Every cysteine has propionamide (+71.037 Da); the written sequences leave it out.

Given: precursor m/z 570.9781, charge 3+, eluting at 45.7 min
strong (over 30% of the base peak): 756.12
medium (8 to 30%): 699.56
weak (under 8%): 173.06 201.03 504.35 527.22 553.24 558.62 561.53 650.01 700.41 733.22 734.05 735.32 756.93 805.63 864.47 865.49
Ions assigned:
- y11²⁺, 650.01
- y12²⁺ +V, 699.56
- y13²⁺ +I, 756.12
- y13³⁺, 504.35
- b2 +TV, 201.03
- a2, 173.06
Peptide call: TVIVNMDLAHQTLQK, 90%
Formula: C74H127N21O23S
Explained intensity: 87%
Bond coverage: 3 of 14
Order not fixed by the main ion series: T1-V2, N5-K15

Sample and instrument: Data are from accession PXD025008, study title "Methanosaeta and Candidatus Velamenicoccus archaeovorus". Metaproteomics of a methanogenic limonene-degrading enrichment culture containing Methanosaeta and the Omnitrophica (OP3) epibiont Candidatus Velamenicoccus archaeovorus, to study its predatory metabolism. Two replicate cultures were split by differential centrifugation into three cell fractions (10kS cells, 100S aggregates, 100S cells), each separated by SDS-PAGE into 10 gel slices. Experimental condition: run type: fraction series; organism: Methanosaeta and Candidatus Velamenicoccus archaeovorus (enrichment culture); material: cells; medium: methanogenic medium with limonene as carbon source; extract: 10 000 S pellet (10kS cells); fraction: gel slice 02. Cleavage enzyme: trypsin. MS instrument: LTQ Orbitrap Velos | fragmentation: CID. MS2 resolution: low (0.5 m/z tolerance).